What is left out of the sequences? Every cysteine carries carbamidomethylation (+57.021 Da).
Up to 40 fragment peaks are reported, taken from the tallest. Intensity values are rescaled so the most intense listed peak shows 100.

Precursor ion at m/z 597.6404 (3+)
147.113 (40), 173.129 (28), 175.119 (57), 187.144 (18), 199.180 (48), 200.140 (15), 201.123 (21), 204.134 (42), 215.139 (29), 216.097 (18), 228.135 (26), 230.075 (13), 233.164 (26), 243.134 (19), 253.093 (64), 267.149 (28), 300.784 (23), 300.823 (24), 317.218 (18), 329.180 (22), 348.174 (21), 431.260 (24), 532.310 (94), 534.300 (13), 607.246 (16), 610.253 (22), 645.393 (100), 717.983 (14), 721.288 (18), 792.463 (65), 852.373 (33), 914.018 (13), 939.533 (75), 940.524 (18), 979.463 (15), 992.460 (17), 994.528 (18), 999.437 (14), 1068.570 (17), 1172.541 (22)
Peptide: DHKDNLEFFLTNLGK
Match probability: 0.99
Chemical formula: C81H123N21O25
Calculated mass: 1789.8999 Da
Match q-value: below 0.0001
Source protein: Fatty acid synthase (Fasn, P12785)
Neutral mass: 1789.899 Da
Order taken from the database: D1-H2, K3-N5
Peak assignments:
147.11: y1
187.14: int LT-CO
200.14: int NL-CO
204.13: y2
215.14: int LT
216.10: int TN
228.14: int NL
230.08: int DN
243.13: int LE
253.09: b2
317.22: y3
329.18: int LTN
431.26: y4
532.31: y5
610.25: b5
645.39: y6
792.46: y7
852.37: b7
939.53: y8
1068.57: y9

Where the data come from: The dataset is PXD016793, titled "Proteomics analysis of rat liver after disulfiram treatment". The analysed material came from Rattus norvegicus. Peptides were produced with trypsin as the protease. The instrument in this experiment was Q Exactive; ions were fragmented by HCD.